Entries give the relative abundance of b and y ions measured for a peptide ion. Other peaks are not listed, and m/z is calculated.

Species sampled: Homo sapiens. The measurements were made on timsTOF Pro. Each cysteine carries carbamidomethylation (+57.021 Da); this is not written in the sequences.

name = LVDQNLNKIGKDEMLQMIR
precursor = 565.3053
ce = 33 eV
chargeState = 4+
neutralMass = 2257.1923
|m/z|height|Annotation|
|-----|-----|-----|
|419.243|86|y3|
|547.302|100|y4|
|548.311|72|b10++|
|570.288|41|b5|
|582.299|67|y9++|
|660.386|53|y5|
|667.352|51|y11++|
|791.427|49|y6|
|844.963|67|y14++|
|920.469|37|y7|
|920.485|10|b16++|
|1035.496|55|y8|
|1220.613|49|y10|
|1333.697|33|y11|

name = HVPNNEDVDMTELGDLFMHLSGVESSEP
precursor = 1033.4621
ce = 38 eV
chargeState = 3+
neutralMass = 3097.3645
|m/z|height|Annotation|
|-----|-----|-----|
|419.177|49|y4|
|548.220|65|y5|
|562.273|19|b5|
|704.310|53|y7|
|747.830|24|b13++|
|806.343|46|b7|
|890.396|100|b16++|
|1029.451|47|b18++|
|1151.479|37|b10|
|1198.038|41|b21++|
|1226.549|13|b22++|
|1276.083|61|b23++|
|1319.594|15|y12|
|1384.120|26|b25++|
|1427.637|54|b26++|
|1492.158|67|b27++|

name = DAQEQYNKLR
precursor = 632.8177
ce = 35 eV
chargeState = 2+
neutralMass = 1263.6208
|m/z|height|Annotation|
|-----|-----|-----|
|288.203|58|y2|
|315.130|100|b3|
|416.298|38|y3|
|444.173|35|b4|
|530.341|27|y4|
|693.404|14|y5|
|821.463|94|y6|
|950.505|56|y7|
|1078.564|8|y8|

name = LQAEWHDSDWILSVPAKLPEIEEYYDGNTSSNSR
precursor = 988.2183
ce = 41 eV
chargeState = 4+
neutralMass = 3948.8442
|m/z|height|Annotation|
|-----|-----|-----|
|376.194|20|y3|
|463.226|100|y4|
|550.258|78|y5|
|550.734|84|y10++|
|632.265|92|y11++|
|634.770|71|b10++|
|651.306|73|y6|
|747.854|79|b12++|
|761.308|90|y13++|
|765.368|55|b6|
|791.370|76|b13++|
|822.370|97|y8|
|840.904|80|b14++|
|880.395|42|b7|
|937.397|19|y9|
|988.997|65|b17++|
|1082.454|26|b9|
|1100.460|49|y10|
|1135.532|60|y20++|
|1158.587|92|b20++|
|1215.129|16|b21++|
|1228.582|79|y22++|
|1268.533|9|b10|
|1344.171|47|b23++|
|1381.617|27|b11|

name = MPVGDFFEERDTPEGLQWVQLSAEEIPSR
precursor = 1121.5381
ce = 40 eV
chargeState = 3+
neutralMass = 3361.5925
|m/z|height|Annotation|
|-----|-----|-----|
|359.204|63|y3|
|385.190|78|b4|
|707.870|34|y12++|
|801.410|70|y7|
|888.442|39|y8|
|910.912|61|b16++|
|970.000|100|y17++|
|974.941|100|b17++|
|1117.515|35|b19++|
|1129.585|21|y10|
|1323.567|69|b11|

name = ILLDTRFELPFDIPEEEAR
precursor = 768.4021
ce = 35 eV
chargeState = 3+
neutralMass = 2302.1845
|m/z|height|Annotation|
|-----|-----|-----|
|227.175|33|b2|
|246.156|31|y2|
|365.672|52|y6++|
|375.199|20|y3|
|455.286|2|b4|
|494.777|35|b8++|
|504.241|15|y4|
|551.319|32|b9++|
|601.788|50|y10++|
|633.284|32|y5|
|658.330|27|y11++|
|712.435|21|b6|
|730.337|100|y6|
|730.893|29|b12++|
|843.421|12|y7|
|874.436|33|y14++|
|958.448|19|y8|
|982.473|31|y16++|
|988.546|25|b8|
|1039.016|23|y17++|
|1095.557|27|y18++|
|1101.630|18|b9|
|1105.516|19|y9|
|1202.569|8|y10|
|1460.778|13|b12|

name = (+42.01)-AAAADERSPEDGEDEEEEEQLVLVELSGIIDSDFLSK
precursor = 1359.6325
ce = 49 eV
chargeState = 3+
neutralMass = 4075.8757
|m/z|height|Annotation|
|-----|-----|-----|
|609.324|100|y5|
|727.337|68|b7|
|1040.464|44|b10|
|1171.973|52|b21++|
|1221.507|91|b22++|
|1327.583|54|b24++|
|1341.555|54|b13|

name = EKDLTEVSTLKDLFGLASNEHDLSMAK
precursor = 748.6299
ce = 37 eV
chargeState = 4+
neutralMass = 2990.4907
|m/z|height|Annotation|
|-----|-----|-----|
|486.256|100|b4|
|522.743|87|y9++|
|549.307|45|y5|
|601.777|57|y11++|
|658.319|77|y12++|
|664.333|85|y6|
|680.354|62|b12++|
|801.392|62|y7|
|815.415|17|b7|
|816.906|86|y15++|
|838.941|79|b15++|
|874.420|92|y16++|
|930.435|27|y8|
|931.001|55|b17++|
|938.467|51|y17++|
|1003.494|25|b9|
|1045.533|55|y19++|
|1089.049|18|y20++|
|1116.578|39|b10|
|1131.510|20|y10|
|1138.583|16|y21++|
|1164.589|38|b21++|
|1253.628|80|y23++|
|1372.653|15|y13|

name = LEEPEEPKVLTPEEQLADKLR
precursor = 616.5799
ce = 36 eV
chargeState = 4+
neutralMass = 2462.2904
|m/z|height|Annotation|
|-----|-----|-----|
|288.203|54|y2|
|301.685|72|y5++|
|416.298|39|y3|
|422.256|58|y7++|
|486.777|64|y8++|
|531.325|50|y4|
|551.299|54|y9++|
|582.811|44|b10++|
|598.272|6|b5|
|599.825|100|y10++|
|602.362|48|y5|
|650.349|75|y11++|
|706.891|47|y12++|
|715.446|60|y6|
|727.314|25|b6|
|843.505|26|y7|
|868.999|64|y15++|
|972.547|38|y8|
|1046.568|27|y18++|
|1164.615|27|b10|
|1198.643|20|y10|

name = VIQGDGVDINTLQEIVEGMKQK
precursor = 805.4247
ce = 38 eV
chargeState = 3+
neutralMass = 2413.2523
|m/z|height|Annotation|
|-----|-----|-----|
|403.266|62|y3|
|531.287|40|y9++|
|591.328|100|y5|
|595.316|82|y10++|
|720.371|54|y6|
|759.403|98|y13++|
|784.384|34|b8|
|819.439|70|y7|
|873.459|7|y15++|
|922.993|51|y16++|
|932.523|31|y8|
|951.504|46|y17++|
|1037.528|83|y19++|
|1061.566|50|y9|
|1101.557|72|y20++|
|1189.625|66|y10|
|1302.709|32|y11|

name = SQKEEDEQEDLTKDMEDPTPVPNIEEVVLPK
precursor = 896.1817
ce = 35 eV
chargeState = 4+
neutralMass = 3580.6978
|m/z|height|Annotation|
|-----|-----|-----|
|344.193|55|b3|
|456.318|96|y4|
|569.329|85|y10++|
|667.390|74|y12++|
|717.305|100|b6|
|813.472|57|y7|
|846.348|53|b7|
|926.556|53|y8|
|968.410|91|b16++|
|1025.923|84|b17++|
|1040.599|30|y9|
|1124.974|66|b19++|
|1137.651|61|y10|
|1223.034|28|b21++|
|1333.773|30|y12|
|1368.686|8|y24++|

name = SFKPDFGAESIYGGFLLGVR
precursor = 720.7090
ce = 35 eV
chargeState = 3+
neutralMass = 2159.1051
|m/z|height|Annotation|
|-----|-----|-----|
|425.708|91|b8++|
|444.293|83|y4|
|490.230|24|b9++|
|491.279|25|y9++|
|533.746|80|b10++|
|557.377|37|y5|
|575.282|66|b5|
|704.445|50|y6|
|722.351|83|b6|
|761.467|41|y7|
|779.372|80|b7|
|818.488|60|y8|
|850.409|45|b8|
|899.462|100|y17++|
|915.459|58|b17++|
|963.510|50|y18++|
|979.452|49|b9|
|981.552|93|y9|
|1066.484|69|b10|
|1094.636|42|y10|